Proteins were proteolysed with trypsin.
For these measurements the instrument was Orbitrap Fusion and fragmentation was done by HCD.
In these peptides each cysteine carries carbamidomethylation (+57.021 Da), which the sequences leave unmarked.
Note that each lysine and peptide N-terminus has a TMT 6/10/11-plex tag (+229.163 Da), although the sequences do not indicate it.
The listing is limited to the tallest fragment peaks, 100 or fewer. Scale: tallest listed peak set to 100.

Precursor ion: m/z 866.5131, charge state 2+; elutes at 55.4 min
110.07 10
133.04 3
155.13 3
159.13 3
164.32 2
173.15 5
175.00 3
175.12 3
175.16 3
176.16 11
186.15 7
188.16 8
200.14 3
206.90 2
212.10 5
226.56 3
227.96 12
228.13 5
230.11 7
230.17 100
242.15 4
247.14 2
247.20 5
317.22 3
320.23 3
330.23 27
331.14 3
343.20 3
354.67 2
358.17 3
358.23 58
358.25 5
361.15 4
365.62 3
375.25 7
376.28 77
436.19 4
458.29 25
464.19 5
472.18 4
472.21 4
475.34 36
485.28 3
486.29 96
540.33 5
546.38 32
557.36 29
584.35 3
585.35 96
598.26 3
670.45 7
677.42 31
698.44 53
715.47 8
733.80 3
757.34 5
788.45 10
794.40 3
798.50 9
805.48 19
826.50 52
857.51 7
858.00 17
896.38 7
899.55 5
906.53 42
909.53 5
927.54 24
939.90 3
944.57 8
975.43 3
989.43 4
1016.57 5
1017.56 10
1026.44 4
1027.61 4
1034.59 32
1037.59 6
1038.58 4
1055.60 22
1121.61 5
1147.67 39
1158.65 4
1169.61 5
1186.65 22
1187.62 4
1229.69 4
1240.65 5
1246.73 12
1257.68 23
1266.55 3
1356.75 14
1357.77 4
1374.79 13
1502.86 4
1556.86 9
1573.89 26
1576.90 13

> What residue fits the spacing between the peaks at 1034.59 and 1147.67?
That is a gap of 113.08, so it matches leucine or isoleucine (L/I) (residue mass 113.08).

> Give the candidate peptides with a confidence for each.
QQVIQTQMAVK
Reliability: 99%
Alternative assignments: none

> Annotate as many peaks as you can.
200.14: int(QV-CO)
212.10: int(QT-H2O)
228.13: int(QV)
230.11: int(QT)
230.17: intact tag
242.15: int(IQ)
330.23: a1
331.14: int(QMA)
343.20: int(IQT)
358.17: int(QTQ)
358.23: b1
361.15: int(TQM)
376.28: y1
458.29: a2
475.34: y2
486.29: b2
546.38: y3
557.36: a3
585.35: b3
670.45: a4
677.42: y4
698.44: b4
788.45: y5-NH3
798.50: a5
805.48: y5
826.50: b5
857.51: parent-H2O²⁺
858.00: parent-NH3²⁺
899.55: a6
906.53: y6
909.53: b6-H2O
927.54: b6
1016.57: y7-H2O
1017.56: y7-NH3
1027.61: a7
1034.59: y7
1037.59: b7-H2O
1038.58: b7-NH3
1055.60: b7
1147.67: y8
1158.65: a8
1169.61: b8-NH3
1186.65: b8
1229.69: a9
1240.65: b9-NH3
1246.73: y9
1257.68: b9
1356.75: b10
1357.77: y10-NH3
1374.79: y10